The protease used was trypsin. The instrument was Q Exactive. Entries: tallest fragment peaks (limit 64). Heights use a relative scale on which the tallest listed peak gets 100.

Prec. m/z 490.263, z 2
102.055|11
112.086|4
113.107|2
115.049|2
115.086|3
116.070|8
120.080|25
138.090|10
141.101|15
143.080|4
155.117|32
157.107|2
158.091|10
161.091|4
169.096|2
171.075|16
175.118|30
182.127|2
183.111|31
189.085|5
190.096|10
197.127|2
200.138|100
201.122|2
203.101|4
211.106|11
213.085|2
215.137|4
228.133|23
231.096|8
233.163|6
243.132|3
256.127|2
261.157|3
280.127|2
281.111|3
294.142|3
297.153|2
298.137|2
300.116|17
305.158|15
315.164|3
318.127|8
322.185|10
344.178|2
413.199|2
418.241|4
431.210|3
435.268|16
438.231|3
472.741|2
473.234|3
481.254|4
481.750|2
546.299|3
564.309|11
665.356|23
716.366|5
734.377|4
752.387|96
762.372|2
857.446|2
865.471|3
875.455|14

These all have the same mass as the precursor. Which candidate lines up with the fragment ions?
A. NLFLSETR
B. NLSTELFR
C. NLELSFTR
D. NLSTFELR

Candidate B. Match counts for b and y ions: 4 for A, 9 for B, 4 for C and 7 for D.

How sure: secure
Annotated peaks: 175.118 y1, 322.185 y2, 435.268 y3, 564.309 y4, 665.356 y5, 752.387 y6, 865.471 y7, 228.133 b2, 315.164 b3, 157.107 y1-H2O, 158.091 y1-NH3, 305.158 y2-NH3, 418.241 y3-NH3, 546.299 y4-H2O, 734.377 y6-H2O, 211.106 b2-NH3, 297.153 b3-H2O, 298.137 b3-NH3, 200.138 a2, 481.254 parent-H2O 2+, 481.750 parent-NH3 2+, 161.091 ST-CO internal, 171.075 ST-H2O internal, 183.111 LS-H2O internal, 189.085 ST internal, 201.122 LS internal, 203.101 TE-CO internal, 213.085 TE-H2O internal, 215.137 EL-CO internal, 231.096 TE internal, 233.163 LF-CO internal, 243.132 EL internal, 261.157 LF internal, 300.116 STE-H2O internal, 318.127 STE internal, 344.178 TEL internal, 431.210 LSTE internal, 102.055 E immonium, 112.086 R-NH3 immonium, 120.080 F immonium